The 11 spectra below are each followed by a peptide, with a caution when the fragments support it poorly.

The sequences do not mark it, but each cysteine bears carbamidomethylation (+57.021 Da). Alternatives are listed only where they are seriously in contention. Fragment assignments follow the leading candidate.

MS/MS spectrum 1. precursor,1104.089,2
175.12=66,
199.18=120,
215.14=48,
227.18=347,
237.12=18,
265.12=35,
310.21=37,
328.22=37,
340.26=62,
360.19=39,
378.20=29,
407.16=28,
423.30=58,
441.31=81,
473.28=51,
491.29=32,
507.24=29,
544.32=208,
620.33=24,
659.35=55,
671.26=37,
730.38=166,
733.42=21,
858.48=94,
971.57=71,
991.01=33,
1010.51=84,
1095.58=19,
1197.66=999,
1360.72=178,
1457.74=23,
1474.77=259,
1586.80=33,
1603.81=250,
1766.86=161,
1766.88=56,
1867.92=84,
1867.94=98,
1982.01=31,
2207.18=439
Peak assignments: 175.12 y1 +R; 544.32 y4 +QQL; 659.35 y5 +D; 730.38 y6 +A; 858.48 y7 +K; 971.57 y8 +L; 1197.66 y10 +PE; 1360.72 y11 +Y; 1474.77 y12 +N; 1603.81 y13 +E; 1766.86 y14 +Y; 1867.92 y15 +T; 991.01 y16^2 +I; 227.18 b2 +IL; 340.26 b3 +I; 441.31 b4 +T; 733.42 b6 +YE; 1010.51 b8 +NY; 1457.74 y12-NH3; 423.30 b4-H2O; 199.18 a2; 1095.58 prec-NH3^2; 2207.18 prec; 215.14 internal IT; 237.12 internal TY-CO; 265.12 internal TY; 310.21 internal LIT-H2O; 328.22 internal LIT; 360.19 internal ITY-H2O; 378.20 internal ITY; 407.16 internal YEN; 491.29 internal LITY; 507.24 internal ITYE
Peptide call: ILITYENYPELKADQQLR [very strong, 99%]
Modified residues: none | Organism: Nitrososphaera viennensis

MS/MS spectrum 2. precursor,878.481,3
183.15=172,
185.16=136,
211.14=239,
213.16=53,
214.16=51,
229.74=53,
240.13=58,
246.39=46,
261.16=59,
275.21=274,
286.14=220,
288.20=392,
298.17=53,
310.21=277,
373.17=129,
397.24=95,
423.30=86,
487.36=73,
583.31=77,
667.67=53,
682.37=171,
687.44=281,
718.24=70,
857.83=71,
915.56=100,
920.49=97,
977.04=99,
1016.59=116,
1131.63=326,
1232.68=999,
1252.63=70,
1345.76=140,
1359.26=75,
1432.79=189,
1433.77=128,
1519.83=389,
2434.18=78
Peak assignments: 275.21 y2 +KK; 487.36 y4 +LV; 687.44 y6 +AE; 915.56 y8 +EV; 1016.59 y9 +T; 1131.63 y10 +D; 1232.68 y11 +T; 1345.76 y12 +I; 1432.79 y13 +S; 1519.83 y14 +S; 286.14 b3 +IGD; 373.17 b4 +S; 583.31 b6 +PI; 682.37 b7 +V; 183.15 internal PI-CO; 185.16 internal IV-CO; 211.14 internal PI; 213.16 internal IV; 261.16 internal LF; 298.17 internal SPI; 310.21 internal PIV; 397.24 internal SPIV; 423.30 internal PIVL
Peptide call: IGDSPIVLFTASSITDTEVAELVKK [very strong, 99%]
Modified residues: none | Organism: Nitrososphaera viennensis

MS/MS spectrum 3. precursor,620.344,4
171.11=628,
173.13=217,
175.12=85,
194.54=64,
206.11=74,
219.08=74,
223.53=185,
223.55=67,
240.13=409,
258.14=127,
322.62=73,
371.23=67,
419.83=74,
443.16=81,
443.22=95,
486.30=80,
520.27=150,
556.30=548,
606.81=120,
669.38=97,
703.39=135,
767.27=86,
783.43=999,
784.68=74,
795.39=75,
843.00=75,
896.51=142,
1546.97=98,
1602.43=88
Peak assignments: 175.12 y1 +R; 443.22 y3 +MH; 556.30 y4 +L; 783.43 y6 +NI; 896.51 y7 +I; 171.11 b2 +VA; 258.14 b3 +S; 371.23 b4 +I; 240.13 b3-H2O
Peptide call: VASIPPLTKEEFAQAINILMHR [strong, 90%]
Modified residues: none | Organism: Nitrososphaera viennensis

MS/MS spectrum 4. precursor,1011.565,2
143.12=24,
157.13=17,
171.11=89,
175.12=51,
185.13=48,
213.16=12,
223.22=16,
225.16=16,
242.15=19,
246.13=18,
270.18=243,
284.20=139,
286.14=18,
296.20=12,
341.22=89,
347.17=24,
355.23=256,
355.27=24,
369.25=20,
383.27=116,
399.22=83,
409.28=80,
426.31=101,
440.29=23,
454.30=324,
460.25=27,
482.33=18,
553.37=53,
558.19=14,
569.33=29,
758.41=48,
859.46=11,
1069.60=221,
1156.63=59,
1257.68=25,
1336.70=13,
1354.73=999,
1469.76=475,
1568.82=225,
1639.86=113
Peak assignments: 175.12 y1 +R; 347.17 y3 +GD; 460.25 y4 +L; 758.41 y8; 859.46 y9 +T; 1069.60 y11 +PI; 1156.63 y12 +S; 1257.68 y13 +T; 1354.73 y14 +P; 1469.76 y15 +D; 1568.82 y16 +V; 1639.86 y17 +A; 171.11 b2 +VA; 270.18 b3 +V; 383.27 b4 +L; 454.30 b5 +A; 553.37 b6 +V; 143.12 a2; 355.27 a4; 426.31 a5; 157.13 internal LA-CO; 185.13 internal LA; 213.16 internal VL; 242.15 internal GAI; 284.20 internal AVL; 286.14 internal AVD; 355.23 internal AVLA; 399.22 internal LAVD
Peptide call: VAVLAVDPTSPITGGAILGDR [very strong, 99%]
Modified residues: none | Organism: Nitrososphaera viennensis

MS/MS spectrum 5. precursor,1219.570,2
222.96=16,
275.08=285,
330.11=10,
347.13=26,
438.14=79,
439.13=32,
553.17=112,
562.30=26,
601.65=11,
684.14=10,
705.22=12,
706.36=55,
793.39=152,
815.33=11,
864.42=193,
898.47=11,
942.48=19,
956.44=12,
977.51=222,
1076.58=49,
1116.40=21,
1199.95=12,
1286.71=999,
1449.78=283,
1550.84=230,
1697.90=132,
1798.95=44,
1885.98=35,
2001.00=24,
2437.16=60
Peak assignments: 562.30 y5; 706.36 y7 +GS; 793.39 y8 +S; 864.42 y9 +A; 977.51 y10 +I; 1076.58 y11 +V; 1286.71 y13 +PL; 1449.78 y14 +Y; 1697.90 y16 +FT; 1798.95 y17 +T; 1885.98 y18 +S; 2001.00 y19 +D; 275.08 b2 +NC; 438.14 b3 +Y; 553.17 b4 +D; 439.13 internal CYD
Peptide call: NCYDSTFTYPLVIASGSGCVVK [very strong, 99%]
Modified residues: only the fixed ones | Organism: Nitrososphaera viennensis

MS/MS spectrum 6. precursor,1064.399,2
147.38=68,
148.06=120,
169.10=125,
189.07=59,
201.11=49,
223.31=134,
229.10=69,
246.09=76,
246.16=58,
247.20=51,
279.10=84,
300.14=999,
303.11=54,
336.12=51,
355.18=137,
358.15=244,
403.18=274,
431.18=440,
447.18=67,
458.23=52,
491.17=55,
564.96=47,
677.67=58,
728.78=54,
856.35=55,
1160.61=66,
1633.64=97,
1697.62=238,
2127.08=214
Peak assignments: 148.06 y1 +E; 279.10 y2 +M; 336.12 y3 +G; 1697.62 y20; 229.10 b2 +MP; 300.14 b3 +A; 431.18 b4 +M; 201.11 a2; 403.18 a4; 169.10 internal PA; 189.07 internal GM; 246.09 internal GGM; 303.11 internal GGGM
Peptide call: MPAMPPGGGGMGGGMGGM(ox)GGMGME [very weak, 25%] / MPAMPPGGGGM(ox)GGGMGGMGGMGME [very weak, 25%] / MPAMPPGGGGMGGGM(ox)GGMGGMGME [very weak, 25%] / MPAMPPGGGGMGGGMGGMGGM(ox)GME [very weak, 15%]
Positional isomers that this scan does not fully resolve.
Organism: Nitrososphaera viennensis

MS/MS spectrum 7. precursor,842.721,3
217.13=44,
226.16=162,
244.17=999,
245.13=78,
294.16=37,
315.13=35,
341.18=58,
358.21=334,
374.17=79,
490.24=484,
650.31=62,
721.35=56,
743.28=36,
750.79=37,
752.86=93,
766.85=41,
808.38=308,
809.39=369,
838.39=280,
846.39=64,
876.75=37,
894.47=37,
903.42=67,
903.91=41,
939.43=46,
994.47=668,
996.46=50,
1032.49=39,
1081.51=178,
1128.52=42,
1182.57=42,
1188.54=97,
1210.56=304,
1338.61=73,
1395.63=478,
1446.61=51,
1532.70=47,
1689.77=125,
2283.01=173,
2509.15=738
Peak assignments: 244.17 y2 +PK; 358.21 y3 +N; 650.31 y5 +YE; 721.35 y6 +A; 808.38 y7 +S; 994.47 y8 +W; 1188.54 y10 +GH; 1689.77 y14; 490.24 b4; 1081.51 b9; 1210.56 b10 +E; 1338.61 b11 +Q; 1395.63 b12 +G; 1532.70 b13 +H; 766.85 b13^2; 903.42 b15^2 +WS; 2283.01 b19; 226.16 y2-H2O; 341.18 y3-NH3; 217.13 internal PF-CO; 245.13 internal PF; 315.13 internal EQG; 374.17 internal PFE
Peptide call: AFRDPSYPFEQGHWSAYENPK [very strong, 99%]
Modified residues: none | Organism: Nitrososphaera viennensis

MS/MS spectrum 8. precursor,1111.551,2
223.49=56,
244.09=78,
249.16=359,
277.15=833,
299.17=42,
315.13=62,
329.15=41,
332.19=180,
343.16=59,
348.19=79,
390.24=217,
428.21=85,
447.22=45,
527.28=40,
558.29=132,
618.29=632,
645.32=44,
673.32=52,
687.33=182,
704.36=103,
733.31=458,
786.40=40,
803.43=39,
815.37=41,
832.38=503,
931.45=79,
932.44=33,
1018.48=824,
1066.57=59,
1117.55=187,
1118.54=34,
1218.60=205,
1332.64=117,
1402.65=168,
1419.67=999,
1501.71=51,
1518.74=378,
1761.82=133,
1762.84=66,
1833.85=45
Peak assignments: 332.19 y3 +NAK; 447.22 y4 +D; 618.29 y6 +GN; 733.31 y7 +D; 832.38 y8 +V; 931.45 y9 +V; 1018.48 y10 +S; 1117.55 y11 +V; 1218.60 y12 +T; 1332.64 y13 +N; 1419.67 y14 +S; 1518.74 y15 +V; 1761.82 y17 +NE; 277.15 b2 +IY; 390.24 b3 +L; 704.36 b6 +ANE; 803.43 b7 +V; 1402.65 y14-NH3; 1501.71 y15-NH3; 558.29 b5-NH3; 687.33 b6-NH3; 786.40 b7-NH3; 249.16 a2; 244.09 internal NE; 299.17 internal LAN; 315.13 internal ANE; 343.16 internal NEV; 348.19 internal YLA; 428.21 internal LANE
Peptide call: IYLANEVSNTVSVVDGNDNAK [very strong, 99%]
Modified residues: none | Organism: Nitrososphaera viennensis

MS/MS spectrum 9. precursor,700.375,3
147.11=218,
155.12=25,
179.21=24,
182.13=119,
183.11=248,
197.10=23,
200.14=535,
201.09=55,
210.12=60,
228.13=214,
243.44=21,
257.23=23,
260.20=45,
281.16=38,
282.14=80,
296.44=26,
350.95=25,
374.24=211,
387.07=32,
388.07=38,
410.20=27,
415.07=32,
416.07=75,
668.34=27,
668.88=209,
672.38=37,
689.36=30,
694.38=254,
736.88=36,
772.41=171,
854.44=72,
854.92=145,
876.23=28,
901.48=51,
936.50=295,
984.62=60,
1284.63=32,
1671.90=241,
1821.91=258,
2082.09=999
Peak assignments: 147.11 y1 +K; 260.20 y2 +I; 374.24 y3 +N; 672.38 y12^2; 736.88 y13^2 +E; 772.41 y14^2 +A; 1671.90 y15 +K; 936.50 y17^2 +AE; 228.13 b2 +QV; 210.12 b2-H2O; 281.16 b3-H2O; 282.14 b3-NH3; 410.20 b4-H2O; 854.44 b16-H2O^2; 854.92 b16-NH3^2; 1821.91 b17-H2O; 200.14 a2; 694.38 prec-H2O^3; 201.09 internal AE
Peptide call: QVAEKAENGSLRVDLDNIK [strong, 90%]
Modified residues: none | Organism: Nitrososphaera viennensis

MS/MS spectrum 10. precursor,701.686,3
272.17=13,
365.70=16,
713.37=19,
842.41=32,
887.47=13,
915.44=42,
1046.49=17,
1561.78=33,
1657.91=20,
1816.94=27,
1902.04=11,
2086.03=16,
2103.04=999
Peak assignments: 272.17 y2 +PR; 365.70 y6^2; 1561.78 y13; 1816.94 y15 +RV; 915.44 b8; 713.37 y6-NH3; 842.41 y7-NH3; 2103.04 prec
Peptide call: GNDRVMLEMVVESTRNPR [strong, 90%]
Modified residues: none | Organism: Nitrososphaera viennensis

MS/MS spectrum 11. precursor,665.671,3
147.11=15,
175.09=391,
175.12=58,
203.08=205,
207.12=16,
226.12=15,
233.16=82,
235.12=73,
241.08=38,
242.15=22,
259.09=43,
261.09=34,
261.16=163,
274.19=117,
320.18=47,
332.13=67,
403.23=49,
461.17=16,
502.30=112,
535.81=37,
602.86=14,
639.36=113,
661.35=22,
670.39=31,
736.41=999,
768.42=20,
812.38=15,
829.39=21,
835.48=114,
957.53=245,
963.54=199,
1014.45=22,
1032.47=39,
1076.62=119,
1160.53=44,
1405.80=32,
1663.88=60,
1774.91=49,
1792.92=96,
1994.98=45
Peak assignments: 175.12 y1 +R; 274.19 y2 +V; 403.23 y3 +E; 502.30 y4 +V; 639.36 y5 +H; 320.18 y5^2; 736.41 y6 +P; 835.48 y7 +V; 963.54 y8 +Q; 1076.62 y9 +I; 602.86 y10^2 +K; 1405.80 y12 +SN; 1663.88 y14 +EE; 1792.92 y15 +E; 203.08 b2 +AM; 332.13 b3 +E; 461.17 b4 +E; 1032.47 b9; 1160.53 b10 +Q; 1774.91 y15-H2O; 1014.45 b9-H2O; 175.09 a2; 207.12 internal PH-CO; 235.12 internal PH; 241.08 internal EE-H2O; 242.15 internal IQ; 259.09 internal EE; 261.09 internal ME
Peptide call: AMEEESNKIQVPHVEVR [very strong, 99%]
Modified residues: none | Organism: Nitrososphaera viennensis

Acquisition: The sample originates from Nitrososphaera viennensis EN76. The study examines how the soil ammonia-oxidizing archaeon Nitrososphaera viennensis responds to copper limitation induced by the chelator TETA. Transcriptomics compared copper-limited and copper-replete cultures. Proteomics covered only two copper-limited cultures harvested on day 13, with no control proteomes. enzyme=trypsin. Mass spectrometer: Q Exactive Plus. Charge deconvolution was applied to those fragments whose charge was readable.